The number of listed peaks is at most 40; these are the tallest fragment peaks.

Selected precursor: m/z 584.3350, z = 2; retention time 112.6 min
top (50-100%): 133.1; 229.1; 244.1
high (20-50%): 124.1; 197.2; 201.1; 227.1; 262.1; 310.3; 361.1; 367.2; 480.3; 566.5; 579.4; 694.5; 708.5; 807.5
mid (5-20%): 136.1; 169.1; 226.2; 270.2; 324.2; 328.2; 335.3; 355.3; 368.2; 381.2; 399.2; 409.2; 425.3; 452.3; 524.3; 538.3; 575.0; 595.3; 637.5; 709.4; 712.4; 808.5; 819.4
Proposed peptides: {"VEVPVLGIVEN": "99%"}
PTMs: none
Molecular formula: C53H90N12O17
Theoretical neutral mass: 1166.6547 Da
Share of listed intensity explained: 49%
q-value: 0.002
Neutral mass: 1166.655 Da
Termini: one end was not made by the enzyme
Order taken from the database: V1-E2
Fragment matches: y1+ 133.1; y2+ 262.1; y3+ 361.1; b2+ 229.1; b3+ 328.2; b4+ 425.3; b5+ 524.3; b6+ 637.5; b7+ 694.5; b8+ 807.5; y2-H2O+ 244.1; b3-H2O+ 310.3; a2+ 201.1; b8+ 13C 808.5

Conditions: The sample was digested using trypsin. Fragmentation was carried out by HCD, with Orbitrap Fusion as the instrument. The fragment scans are low resolution (about ±0.5 m/z).